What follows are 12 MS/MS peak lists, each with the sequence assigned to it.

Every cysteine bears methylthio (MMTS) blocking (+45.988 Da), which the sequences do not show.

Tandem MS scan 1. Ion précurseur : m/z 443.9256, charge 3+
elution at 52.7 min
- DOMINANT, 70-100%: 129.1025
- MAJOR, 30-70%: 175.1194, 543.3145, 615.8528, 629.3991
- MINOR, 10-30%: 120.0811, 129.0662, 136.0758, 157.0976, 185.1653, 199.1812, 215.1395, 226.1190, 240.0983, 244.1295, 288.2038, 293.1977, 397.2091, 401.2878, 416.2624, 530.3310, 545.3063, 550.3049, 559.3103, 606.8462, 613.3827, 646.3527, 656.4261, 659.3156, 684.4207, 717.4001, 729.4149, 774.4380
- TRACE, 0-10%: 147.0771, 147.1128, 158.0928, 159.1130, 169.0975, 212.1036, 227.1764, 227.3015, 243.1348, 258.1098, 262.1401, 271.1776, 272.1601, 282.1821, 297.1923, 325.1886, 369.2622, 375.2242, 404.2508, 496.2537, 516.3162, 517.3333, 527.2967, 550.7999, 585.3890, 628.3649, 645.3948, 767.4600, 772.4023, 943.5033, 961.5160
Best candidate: VIRPFATEQIR
Confidence: 0.99
Modified residues: none
Calculated monoisotopic mass: 1328.7565 Da
Stretches of unproven order: P4-F5
Fragment assignments:
y10(2+)	615.8528
y1	175.1194
y4	545.3063
y5	646.3527
y3	416.2624
y9(2+)	559.3103
b6	684.4207
b5	613.3827
a2	185.1653
y10-H2O(2+)	606.8462
y2	288.2038
a6	656.4261
y9-H2O(2+)	550.3049
imm F	120.0811
y9-NH3(2+)	550.7999
b3	369.2622
y8	961.5160
b7-H2O	767.4600
y8-H2O	943.5033
y1-NH3	158.0928
y2-NH3	271.1776
a5	585.3890
y4-H2O	527.2967

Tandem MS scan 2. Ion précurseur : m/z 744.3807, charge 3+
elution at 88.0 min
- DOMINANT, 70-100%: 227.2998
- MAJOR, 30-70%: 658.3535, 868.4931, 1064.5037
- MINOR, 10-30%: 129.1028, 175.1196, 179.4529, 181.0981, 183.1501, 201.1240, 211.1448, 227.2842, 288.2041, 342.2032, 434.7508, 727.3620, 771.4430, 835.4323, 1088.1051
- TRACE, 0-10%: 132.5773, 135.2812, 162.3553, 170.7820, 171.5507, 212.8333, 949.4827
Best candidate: DLLAGHDLNDPTTPLSAPDLR
Confidence: 0.90
Modified residues: none
Calculated monoisotopic mass: 2230.1230 Da
Stretches of unproven order: D1-L3, A4-L8, P11-T13, S16-D19
Fragment assignments:
y8	868.4931
b10	1064.5037
y6	658.3535
y2	288.2041
int(PL-CO)	183.1501
a2	201.1240
y8(2+)	434.7508
y7	771.4430
b3	342.2032
int(PL)	211.1448
y1	175.1196
b8	835.4323
b9	949.4827

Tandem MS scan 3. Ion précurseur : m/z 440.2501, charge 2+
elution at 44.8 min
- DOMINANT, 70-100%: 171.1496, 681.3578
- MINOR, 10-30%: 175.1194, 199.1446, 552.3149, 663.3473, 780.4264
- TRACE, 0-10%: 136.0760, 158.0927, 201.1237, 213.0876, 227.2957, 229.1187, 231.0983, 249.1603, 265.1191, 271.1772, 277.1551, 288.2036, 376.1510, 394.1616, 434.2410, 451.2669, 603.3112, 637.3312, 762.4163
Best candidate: VVETYIR
Confidence: 0.99
Modified residues: none
Calculated monoisotopic mass: 878.4862 Da
Stretches of unproven order: none
Fragment assignments:
y5	681.3578
a2	171.1496
y4	552.3149
y6	780.4264
b2	199.1446
y5-H2O	663.3473
y1	175.1194
imm Y	136.0760
y3	451.2669
y2-NH3	271.1772
int(VE-CO)	201.1237
int(ETY-H2O)	376.1510
y2	288.2036
int(VE)	229.1187
y3-NH3	434.2410
int(ETY)	394.1616
int(YI-CO)	249.1603
y6-H2O	762.4163
int(ET-H2O)	213.0876
int(TY)	265.1191
y1-NH3	158.0927
int(YI)	277.1551
int(ET)	231.0983

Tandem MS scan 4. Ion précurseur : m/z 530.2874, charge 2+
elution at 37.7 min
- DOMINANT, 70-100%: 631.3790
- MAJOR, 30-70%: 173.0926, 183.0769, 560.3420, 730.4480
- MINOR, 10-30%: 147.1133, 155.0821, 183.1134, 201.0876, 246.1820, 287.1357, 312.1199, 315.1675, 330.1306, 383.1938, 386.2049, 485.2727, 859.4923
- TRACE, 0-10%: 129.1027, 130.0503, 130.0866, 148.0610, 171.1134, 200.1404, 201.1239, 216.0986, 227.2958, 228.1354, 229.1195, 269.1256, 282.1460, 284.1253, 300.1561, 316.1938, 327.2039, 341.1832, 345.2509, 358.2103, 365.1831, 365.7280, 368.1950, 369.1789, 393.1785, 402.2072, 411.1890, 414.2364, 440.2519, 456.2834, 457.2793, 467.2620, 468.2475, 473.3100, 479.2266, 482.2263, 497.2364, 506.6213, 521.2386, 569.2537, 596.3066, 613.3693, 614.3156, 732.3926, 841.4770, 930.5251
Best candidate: EAEVASQVVK
Confidence: 0.99
Modified residues: none
Calculated monoisotopic mass: 1058.5608 Da
Stretches of unproven order: none
Fragment assignments:
y6	631.3790
y7	730.4480
y5	560.3420
a2	173.0926
b2-H2O	183.0769
b3-H2O	312.1199
y8	859.4923
b2	201.0876
int(VASQ)	386.2049
y1	147.1133
y2	246.1820
b3	330.1306
int(SQV)	315.1675
int(ASQ)	287.1357
y3	345.2509
b4-H2O	411.1890
y1-H2O	129.1027
y8-H2O	841.4770
int(SQ)	216.0986
y1-NH3	130.0866
y4	473.3100
int(EV-CO)	201.1239
int(QV-CO)	200.1404
y6-H2O	613.3693
int(EV)	229.1195
y9	930.5251
b5-H2O	482.2263
int(QV)	228.1354
int(AEV)	300.1561
y4-NH3	456.2834
int(SQVV)	414.2364
int(ASQ-H2O)	269.1256
y6(2+)	316.1938
int(VA)	171.1134
int(AEV-H2O)	282.1460
b6-H2O	569.2537
y7(2+)	365.7280
int(QVV)	327.2039

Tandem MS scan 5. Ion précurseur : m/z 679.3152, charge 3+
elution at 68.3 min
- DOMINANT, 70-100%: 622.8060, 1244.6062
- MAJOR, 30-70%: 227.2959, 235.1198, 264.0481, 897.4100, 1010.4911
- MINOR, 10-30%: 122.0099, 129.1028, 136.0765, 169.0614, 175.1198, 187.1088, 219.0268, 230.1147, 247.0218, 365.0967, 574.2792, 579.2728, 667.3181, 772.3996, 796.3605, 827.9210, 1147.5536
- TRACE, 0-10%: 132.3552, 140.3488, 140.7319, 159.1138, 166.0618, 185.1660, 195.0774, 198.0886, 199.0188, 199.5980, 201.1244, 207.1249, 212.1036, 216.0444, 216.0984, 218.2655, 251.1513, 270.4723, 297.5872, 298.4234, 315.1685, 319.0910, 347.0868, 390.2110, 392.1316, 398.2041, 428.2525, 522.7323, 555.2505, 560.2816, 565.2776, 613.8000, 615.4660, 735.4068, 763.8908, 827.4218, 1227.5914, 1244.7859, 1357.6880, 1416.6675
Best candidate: CNTQSVIPHLTENYGASR
Confidence: 0.99
Modified residues: only the fixed ones
Calculated monoisotopic mass: 2034.9251 Da
Stretches of unproven order: C1-N2, S5-V6, N13-Y14, G15-S17
Fragment assignments:
y11(2+)	622.8060
y11	1244.6062
y8	897.4100
y9	1010.4911
b2	264.0481
int(PH)	235.1198
y10(2+)	574.2792
y14(2+)	772.3996
a1	122.0099
y6	667.3181
int(SV)	187.1088
y10	1147.5536
b2-NH3	247.0218
b3	365.0967
y1	175.1198
imm Y	136.0765
int(TQ)	230.1147
y15-NH3(2+)	827.9210
y7	796.3605
int(QSV)	315.1685
y10-H2O(2+)	565.2776
int(NT)	216.0984
y11-H2O(2+)	613.8000
y4	390.2110
int(NT-H2O)	198.0886
b3-H2O	347.0868
y12	1357.6880
int(HL)	251.1513
int(TQ-H2O)	212.1036
int(PH-CO)	207.1249
int(QSVI)	428.2525
int(SV-CO)	159.1138
y15-H2O(2+)	827.4218
y14-NH3(2+)	763.8908

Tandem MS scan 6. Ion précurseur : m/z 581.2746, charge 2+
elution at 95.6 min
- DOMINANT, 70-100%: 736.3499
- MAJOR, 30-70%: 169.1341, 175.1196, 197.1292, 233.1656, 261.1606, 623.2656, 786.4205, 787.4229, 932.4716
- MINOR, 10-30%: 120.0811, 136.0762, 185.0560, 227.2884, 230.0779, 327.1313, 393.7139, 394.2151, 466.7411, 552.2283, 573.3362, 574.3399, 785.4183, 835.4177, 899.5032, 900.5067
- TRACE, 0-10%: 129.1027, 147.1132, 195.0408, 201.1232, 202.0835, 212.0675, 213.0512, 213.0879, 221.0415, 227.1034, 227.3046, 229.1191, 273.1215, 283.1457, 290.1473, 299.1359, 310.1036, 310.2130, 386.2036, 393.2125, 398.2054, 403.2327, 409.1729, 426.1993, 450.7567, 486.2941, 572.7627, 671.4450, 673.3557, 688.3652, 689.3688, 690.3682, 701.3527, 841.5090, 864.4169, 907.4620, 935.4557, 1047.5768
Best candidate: DNPVIACLDR
Confidence: 0.99
Modified residues: only the fixed ones
Calculated monoisotopic mass: 1160.5318 Da
Stretches of unproven order: D1-N2
Fragment assignments:
y6	736.3499
y5	623.2656
y1	175.1196
y8	932.4716
b2	230.0779
y7	835.4177
y4	552.2283
y8(2+)	466.7411
b3	327.1313
b2-NH3	213.0512
b3-NH3	310.1036
b4-NH3	409.1729
b4	426.1993
int(PVI)	310.2130
a4	398.2054
b2-H2O	212.0675
a3	299.1359
y3	403.2327
a2	202.0835
y2-NH3	273.1215
y2	290.1473
y3-NH3	386.2036
precursor-NH3(2+)	572.7627

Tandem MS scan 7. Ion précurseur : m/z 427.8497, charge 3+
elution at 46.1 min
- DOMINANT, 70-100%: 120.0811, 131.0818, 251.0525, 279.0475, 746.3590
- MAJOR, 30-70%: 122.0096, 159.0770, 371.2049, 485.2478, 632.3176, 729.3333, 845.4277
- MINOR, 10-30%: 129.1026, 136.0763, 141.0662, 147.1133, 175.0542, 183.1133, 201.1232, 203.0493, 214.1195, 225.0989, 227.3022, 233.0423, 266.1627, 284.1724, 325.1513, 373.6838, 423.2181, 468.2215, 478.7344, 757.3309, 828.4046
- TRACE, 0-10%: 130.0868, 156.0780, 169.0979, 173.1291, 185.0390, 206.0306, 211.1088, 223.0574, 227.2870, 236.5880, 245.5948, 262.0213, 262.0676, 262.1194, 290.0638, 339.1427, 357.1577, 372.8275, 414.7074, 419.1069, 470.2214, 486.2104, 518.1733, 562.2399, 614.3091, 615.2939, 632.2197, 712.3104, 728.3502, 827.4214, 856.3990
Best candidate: GTCEVNFNSHK
Confidence: 0.99
Modified residues: only the fixed ones
Calculated monoisotopic mass: 1280.5278 Da
Stretches of unproven order: G1-T2, C3-E4
Fragment assignments:
a2	131.0818
int(CE)	279.0475
y6	746.3590
int(TC)	251.0525
imm F	120.0811
b2	159.0770
y7	845.4277
y4	485.2478
y5	632.3176
y3	371.2049
y6-NH3	729.3333
y2	284.1724
int(SH)	225.0989
b2-H2O	141.0662
y1	147.1133
y6(2+)	373.6838
y7(2+)	423.2181
y7-NH3	828.4046
int(TC-H2O)	233.0423
int(VN)	214.1195
y4-NH3	468.2215
y1-H2O	129.1026
y8-H2O(2+)	478.7344
y2-H2O	266.1627
int(TC-CO)	223.0574
b3-H2O	290.0638
b4-H2O	419.1069
y5-NH3	615.2939
b6-H2O	632.2197
y1-NH3	130.0868
int(NF)	262.1194
y7-H2O	827.4214
int(NSH)	339.1427
y5-H2O	614.3091
y7-NH3(2+)	414.7074
y9(2+)	562.2399
int(FNSH)	486.2104
b5-H2O	518.1733
y6-H2O	728.3502

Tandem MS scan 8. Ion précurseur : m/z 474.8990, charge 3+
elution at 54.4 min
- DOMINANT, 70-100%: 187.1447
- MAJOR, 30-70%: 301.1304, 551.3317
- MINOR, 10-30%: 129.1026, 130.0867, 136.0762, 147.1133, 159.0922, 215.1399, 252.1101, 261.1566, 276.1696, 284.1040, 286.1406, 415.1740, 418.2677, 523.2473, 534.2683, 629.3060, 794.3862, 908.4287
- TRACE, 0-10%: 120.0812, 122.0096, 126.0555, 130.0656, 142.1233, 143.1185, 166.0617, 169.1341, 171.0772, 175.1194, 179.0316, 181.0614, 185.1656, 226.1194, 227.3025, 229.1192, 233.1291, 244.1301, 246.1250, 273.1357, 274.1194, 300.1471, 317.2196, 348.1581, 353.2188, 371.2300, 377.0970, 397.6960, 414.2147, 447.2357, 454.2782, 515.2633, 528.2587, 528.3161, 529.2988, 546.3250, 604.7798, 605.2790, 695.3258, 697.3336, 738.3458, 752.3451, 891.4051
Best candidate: TLYHNPYSWNK
Confidence: 0.99
Modified residues: none
Calculated monoisotopic mass: 1421.6728 Da
Stretches of unproven order: T1-L2
Fragment assignments:
a2	187.1447
int(YH)	301.1304
y6	794.3862
y1-H2O	129.1026
imm Y	136.0762
y4	534.2683
y1	147.1133
y2	261.1566
int(YHN)	415.1740
y7	908.4287
int(HN)	252.1101
y1-NH3	130.0867
y8(2+)	523.2473
b2	215.1399
b5	629.3060
imm W	159.0922
int(YH-CO)	273.1357
y3	447.2357
y2-NH3	244.1301
y5	697.3336
int(SW)	274.1194
y6(2+)	397.6960
y9(2+) 13C	605.2790
int(LYH)	414.2147
y9(2+)	604.7798
int(PYS)	348.1581
int(SW-CO)	246.1250
int(LYHN)	528.2587
y7-NH3	891.4051
b4	515.2633

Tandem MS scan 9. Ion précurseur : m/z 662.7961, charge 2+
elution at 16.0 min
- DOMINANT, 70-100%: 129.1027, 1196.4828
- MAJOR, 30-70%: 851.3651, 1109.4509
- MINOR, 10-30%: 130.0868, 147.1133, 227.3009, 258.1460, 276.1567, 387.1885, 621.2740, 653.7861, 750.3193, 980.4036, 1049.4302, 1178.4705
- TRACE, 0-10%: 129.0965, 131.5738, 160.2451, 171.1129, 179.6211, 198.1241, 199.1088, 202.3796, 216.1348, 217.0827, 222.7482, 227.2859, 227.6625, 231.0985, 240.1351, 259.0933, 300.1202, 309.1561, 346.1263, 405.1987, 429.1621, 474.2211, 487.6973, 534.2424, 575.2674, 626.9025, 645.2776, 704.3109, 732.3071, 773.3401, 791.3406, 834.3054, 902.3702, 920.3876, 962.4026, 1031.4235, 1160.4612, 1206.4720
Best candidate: KSEETESEEEK
Confidence: 0.90
Modified residues: none
Calculated monoisotopic mass: 1323.5678 Da
Stretches of unproven order: none
Fragment assignments:
y1-H2O	129.1027
y10	1196.4828
y9	1109.4509
y7	851.3651
y1	147.1133
b10	1178.4705
precursor-H2O(2+)	653.7861
y8	980.4036
y2	276.1567
y2-H2O	258.1460
b9	1049.4302
y5	621.2740
y1-NH3	130.0868
y6	750.3193
y3-H2O	387.1885
b8	920.3876
y3	405.1987
b2	216.1348
b6	704.3109
b10-H2O	1160.4612
y8-H2O	962.4026
b4	474.2211
int(EE)	259.0933
int(SE)	217.0827
b7-H2O	773.3401
y4	534.2424
b9-H2O	1031.4235
b2-H2O	198.1241
b5	575.2674
b8-H2O	902.3702
b2-NH3	199.1088
b7	791.3406
y6-H2O	732.3071
int(ET)	231.0985
int(SEE)	346.1263

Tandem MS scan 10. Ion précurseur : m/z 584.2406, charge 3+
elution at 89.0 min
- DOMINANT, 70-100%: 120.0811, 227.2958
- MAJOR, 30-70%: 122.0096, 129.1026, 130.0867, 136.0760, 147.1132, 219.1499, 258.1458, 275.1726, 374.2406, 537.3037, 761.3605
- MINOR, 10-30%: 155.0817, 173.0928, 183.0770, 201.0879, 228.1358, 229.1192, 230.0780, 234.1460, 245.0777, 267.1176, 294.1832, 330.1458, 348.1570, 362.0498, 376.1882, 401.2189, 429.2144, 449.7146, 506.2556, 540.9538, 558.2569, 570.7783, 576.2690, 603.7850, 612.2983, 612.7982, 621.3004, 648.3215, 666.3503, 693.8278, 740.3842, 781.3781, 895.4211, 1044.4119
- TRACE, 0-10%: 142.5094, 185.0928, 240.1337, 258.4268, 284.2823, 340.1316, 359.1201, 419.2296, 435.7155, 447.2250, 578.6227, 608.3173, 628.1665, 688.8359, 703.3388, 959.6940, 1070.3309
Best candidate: EAFVEMCNDEYVQK
Confidence: 0.99
Modified residues: only the fixed ones
Calculated monoisotopic mass: 1749.7048 Da
Stretches of unproven order: E1-A2
Fragment assignments:
imm F	120.0811
imm Y	136.0760
y1-H2O	129.1026
y4	537.3037
y2-NH3	258.1458
y1	147.1132
y1-NH3	130.0867
y2	275.1726
y3	374.2406
b2	201.0879
y6	781.3781
b3	348.1570
a2	173.0928
int(VE)	229.1192
b3-H2O	330.1458
y5	666.3503
y7	895.4211
int(DE)	245.0777
b5	576.2690
b5-H2O	558.2569
b2-H2O	183.0770
int(ND)	230.0780
b4-H2O	429.2144
int(VQ)	228.1358
y8	1044.4119
int(FVE)	376.1882
b4	447.2250
int(NDE)	359.1201
a4	419.2296

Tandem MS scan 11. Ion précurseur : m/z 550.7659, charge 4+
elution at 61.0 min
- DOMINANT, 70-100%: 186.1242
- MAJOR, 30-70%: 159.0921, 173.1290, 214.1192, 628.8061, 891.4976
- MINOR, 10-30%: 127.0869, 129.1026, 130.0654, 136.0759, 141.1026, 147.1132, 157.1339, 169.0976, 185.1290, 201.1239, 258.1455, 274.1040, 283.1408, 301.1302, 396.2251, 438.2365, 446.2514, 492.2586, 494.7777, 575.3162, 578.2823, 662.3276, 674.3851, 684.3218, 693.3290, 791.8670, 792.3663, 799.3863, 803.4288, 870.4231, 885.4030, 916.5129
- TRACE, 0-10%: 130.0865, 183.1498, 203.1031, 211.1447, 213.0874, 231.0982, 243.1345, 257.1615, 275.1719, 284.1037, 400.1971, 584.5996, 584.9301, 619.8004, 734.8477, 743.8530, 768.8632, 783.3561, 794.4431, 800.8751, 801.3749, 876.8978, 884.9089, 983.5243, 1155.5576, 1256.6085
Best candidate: NVSIWNTETGDLAHSHYQK
Confidence: 0.99
Modified residues: none
Calculated monoisotopic mass: 2199.0345 Da
Stretches of unproven order: N1-V2, S3-W5, G10-D11, S15-H16
Fragment assignments:
a2	186.1242
imm W	159.0921
int(SI-CO)	173.1290
y11(2+)	628.8061
b2	214.1192
y10(2+)	578.2823
b3-H2O	283.1408
y6	799.3863
y1-H2O	129.1026
y1	147.1132
y5	662.3276
int(LA)	185.1290
int(LA-CO)	157.1339
y14-NH3(2+)	792.3663
y7	870.4231
int(SI)	201.1239
y12(2+)	693.3290
y14-H2O(2+)	791.8670
y8(2+)	492.2586
y12-H2O(2+)	684.3218
imm Y	136.0759
y2-NH3	258.1455
b4-H2O	396.2251
y3	438.2365
int(TGD)	274.1040
int(WN)	301.1302
y15-NH3(2+)	885.4030
y1-NH3	130.0865
y13-H2O(2+)	734.8477
y13(2+)	743.8530
y2	275.1719
int(TE-CO)	203.1031
y14(2+) 13C	801.3749
y11	1256.6085
y2-H2O	257.1615
y6(2+)	400.1971
y11-H2O(2+)	619.8004
y10	1155.5576
int(TE)	231.0982
y15-H2O(2+)	884.9089
int(TE-H2O)	213.0874
y14(2+)	800.8751

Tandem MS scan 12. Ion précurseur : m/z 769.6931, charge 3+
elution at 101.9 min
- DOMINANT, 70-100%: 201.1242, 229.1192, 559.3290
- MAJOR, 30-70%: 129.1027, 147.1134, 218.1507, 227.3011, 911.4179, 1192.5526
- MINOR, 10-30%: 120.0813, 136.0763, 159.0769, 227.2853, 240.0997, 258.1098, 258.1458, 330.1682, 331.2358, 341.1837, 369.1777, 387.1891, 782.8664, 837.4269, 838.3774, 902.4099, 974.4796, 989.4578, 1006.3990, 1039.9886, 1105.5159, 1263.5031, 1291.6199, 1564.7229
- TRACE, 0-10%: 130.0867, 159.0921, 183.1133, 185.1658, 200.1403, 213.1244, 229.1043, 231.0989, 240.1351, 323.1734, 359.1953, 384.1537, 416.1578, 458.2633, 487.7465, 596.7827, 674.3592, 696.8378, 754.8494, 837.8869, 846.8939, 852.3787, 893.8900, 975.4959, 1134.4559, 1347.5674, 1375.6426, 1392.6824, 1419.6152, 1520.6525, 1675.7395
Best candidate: VETGVEQGDTVSMHYDPMIAK
Confidence: 0.99
Modified residues: none
Calculated monoisotopic mass: 2306.0559 Da
Stretches of unproven order: V1-E2, G8-D9, P17-M18
Fragment assignments:
y5	559.3290
b2	229.1192
a2	201.1242
y2	218.1507
y1-H2O	129.1027
y16(2+)	911.4179
y10	1192.5526
y1	147.1134
y14(2+)	782.8664
y8	974.4796
b4	387.1891
y15-NH3(2+)	838.3774
int(TGV)	258.1458
y7	837.4269
int(TG)	159.0769
y3	331.2358
b4-H2O	369.1777
y16-H2O(2+)	902.4099
y14	1564.7229
int(EQ-H2O)	240.0997
y11	1291.6199
y9	1105.5159
imm Y	136.0763
int(EQ)	258.1098
y19(2+)	1039.9886
y18(2+)	989.4578
b3	330.1682
y1-NH3	130.0867
y12	1392.6824
y15(2+)	846.8939
y10(2+)	596.7827
y6	674.3592
int(ET)	231.0989
int(HYD)	416.1578
int(TGV-H2O)	240.1351
a4	359.1953
y15-H2O(2+)	837.8869
y12(2+)	696.8378
y8(2+)	487.7465
y12-NH3	1375.6426
y2-H2O	200.1403
y15-NH3	1675.7395

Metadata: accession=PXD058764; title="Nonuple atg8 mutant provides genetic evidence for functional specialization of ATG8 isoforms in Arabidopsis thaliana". Source species: Arabidopsis thaliana. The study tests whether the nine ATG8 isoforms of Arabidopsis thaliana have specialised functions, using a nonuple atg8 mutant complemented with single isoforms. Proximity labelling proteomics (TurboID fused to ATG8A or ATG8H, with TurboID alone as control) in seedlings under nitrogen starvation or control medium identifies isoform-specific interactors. Recorded for this sample: strain: Col-0; material: seedlings, 7-day-old; extract: streptavidin pull-down of biotinylated proteins, on-bead trypsin digest. Protease: trypsin. Precursors were fragmented using HCD; instrument: Orbitrap Exploris 480.